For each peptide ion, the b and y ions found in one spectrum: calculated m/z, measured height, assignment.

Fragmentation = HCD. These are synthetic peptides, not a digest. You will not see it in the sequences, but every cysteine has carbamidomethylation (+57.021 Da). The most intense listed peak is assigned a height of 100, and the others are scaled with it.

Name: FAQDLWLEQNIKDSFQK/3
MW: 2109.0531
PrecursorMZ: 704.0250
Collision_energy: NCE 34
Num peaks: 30
147.113 61 y1+
219.113 100 b2+
275.171 28 y2+
347.171 29 b3+
422.240 18 y3+
462.198 44 b4+
490.264 7 y8++
509.272 76 y4+
554.293 26 y9++
575.282 8 b5+
618.815 52 y10++
624.299 76 y5+
675.357 85 y11++
752.394 90 y6+
761.362 7 b6+
768.396 64 y12++
824.938 22 y13++
865.478 32 y7+
874.446 6 b7+
882.452 25 y14++
918.452 2 b15++
946.481 7 y15++
979.521 59 y8+
982.000 5 y16++
982.481 9 b16++
1003.488 2 b8+
1107.579 34 y9+
1236.622 73 y10+
1349.706 49 y11+
1535.785 14 y12+

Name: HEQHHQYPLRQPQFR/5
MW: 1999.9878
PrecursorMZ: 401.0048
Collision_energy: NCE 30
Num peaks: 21
175.119 29 y1+
266.453 2 b6+++
267.109 12 b2+
274.153 7 y4++
322.187 48 y2+
335.146 44 b5++
347.870 7 y8+++
395.167 9 b3+
399.176 91 b6++
416.233 28 y6++
442.887 11 b10+++
450.246 10 y3+
472.775 34 y7++
480.707 27 b7++
485.573 10 b11+++
521.301 100 y8++
532.226 45 b4+
547.299 13 y4+
663.826 3 b10++
669.285 21 b5+
675.357 7 y5+

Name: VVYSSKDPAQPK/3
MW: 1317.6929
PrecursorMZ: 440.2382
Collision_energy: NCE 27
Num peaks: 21
147.113 2 y1+
199.144 21 b2+
244.166 32 y2+
270.661 3 y5++
328.174 1 y6++
362.207 1 b3+
372.224 2 y3+
392.222 4 y7++
435.738 11 y8++
443.261 2 y4+
479.254 26 y9++
538.275 1 b10++
540.314 37 y5+
560.785 100 y10++
610.320 24 y11++
655.341 13 y6+
779.393 1 b7+
783.436 3 y7+
870.468 7 y8+
957.500 6 y9+
1120.563 1 y10+

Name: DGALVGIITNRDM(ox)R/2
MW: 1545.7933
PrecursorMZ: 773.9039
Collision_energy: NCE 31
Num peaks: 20
173.056 5 b2+
175.119 25 y1+
244.093 44 b3+
322.154 89 y2+
357.177 28 b4+
437.181 4 y3+
456.245 7 b5+
461.232 2 y7++
513.267 7 b6+
546.285 4 y9++
595.819 4 y10++
626.351 6 b7+
652.361 3 y11++
716.390 73 y13++
921.457 3 y7+
1091.563 6 y9+
1110.627 18 b11+
1190.631 3 y10+
1225.654 100 b12+
1372.689 3 b13+

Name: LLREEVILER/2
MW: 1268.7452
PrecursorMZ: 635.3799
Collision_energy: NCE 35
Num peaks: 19
175.119 100 y1+
227.175 14 b2+
304.162 8 y2+
370.719 3 b6++
383.277 13 b3+
417.246 10 y3+
427.261 1 b7++
512.319 5 b4+
522.296 16 y8++
530.330 16 y4+
578.838 9 y9++
629.398 30 y5+
641.362 26 b5+
740.430 42 b6+
758.441 24 y6+
853.514 54 b7+
887.483 48 y7+
966.598 26 b8+
1095.641 46 b9+

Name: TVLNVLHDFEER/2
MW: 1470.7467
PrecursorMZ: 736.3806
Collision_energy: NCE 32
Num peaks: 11
175.119 31 y1+
201.123 60 b2+
304.162 29 y2+
580.273 49 y4+
636.323 65 y10++
695.299 30 y5+
832.358 100 y6+
945.442 87 y7+
1044.511 26 y8+
1158.554 49 y9+
1271.638 35 y10+

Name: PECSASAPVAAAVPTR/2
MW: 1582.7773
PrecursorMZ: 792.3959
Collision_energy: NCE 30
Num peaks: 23
175.119 10 y1+
227.103 33 b2+
373.219 27 y3+
387.133 27 b3+
472.288 5 y4+
474.165 9 b4+
543.325 6 y5+
545.202 9 b5+
614.362 7 y6+
632.234 5 b6+
679.348 2 y14++
685.399 8 y7+
703.272 8 b7+
784.468 3 y8+
881.520 100 y9+
899.393 2 b9+
952.557 24 y10+
970.430 2 b10+
1039.589 43 y11+
1110.627 15 y12+
1197.659 20 y13+
1357.689 18 y14+
1486.732 2 y15+

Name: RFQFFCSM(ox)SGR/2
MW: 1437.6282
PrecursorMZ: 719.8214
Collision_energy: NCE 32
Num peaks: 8
175.119 100 y1+
232.140 22 y2+
319.172 21 y3+
432.235 27 b3+
579.304 26 b4+
726.372 48 b5+
886.403 30 b6+
973.435 31 b7+